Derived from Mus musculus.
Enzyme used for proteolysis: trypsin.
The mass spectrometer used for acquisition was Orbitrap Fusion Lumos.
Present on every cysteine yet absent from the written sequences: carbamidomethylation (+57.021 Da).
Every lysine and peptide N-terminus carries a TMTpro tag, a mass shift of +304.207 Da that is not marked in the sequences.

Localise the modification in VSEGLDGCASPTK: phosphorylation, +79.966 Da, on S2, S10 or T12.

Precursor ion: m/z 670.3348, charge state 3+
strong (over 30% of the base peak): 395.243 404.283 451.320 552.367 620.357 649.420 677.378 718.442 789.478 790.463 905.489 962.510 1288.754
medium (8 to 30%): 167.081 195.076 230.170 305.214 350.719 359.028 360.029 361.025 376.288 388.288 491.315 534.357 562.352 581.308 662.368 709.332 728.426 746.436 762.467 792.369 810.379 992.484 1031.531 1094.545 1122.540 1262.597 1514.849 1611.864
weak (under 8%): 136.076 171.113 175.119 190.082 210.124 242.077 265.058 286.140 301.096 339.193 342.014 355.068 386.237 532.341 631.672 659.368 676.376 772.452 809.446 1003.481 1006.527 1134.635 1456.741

The ions y2 at 552.367 and y3 at 649.420 fit S10 and not T12. The observation of b4 at 677.378, b6 at 905.489 and b7 at 962.510 is consistent with S10 and inconsistent with S2. VSEGLDGCAS[+79.9663]PTK, modified at S10.

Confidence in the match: confident
Labelled peaks:
b4	677.378
y2	552.367
y3	649.420
y1	451.320
y4-H3PO4	718.442
b1	404.283
b6	905.489
b5	790.463
y5-H3PO4^2	395.243
y5-H3PO4	789.478
b7	962.510
b3	620.357
b2	491.315
cleaved tag	305.214
b8	1122.540
a8	1094.545
a5	762.467
b10-H3PO4	1262.597
a1	376.288
y2-H2O	534.357
b4-H2O	659.368
int GLD	286.140
int GL	171.113
int S[+79.9663]P	265.058
y7-H3PO4	1006.527
b5-H2O	772.452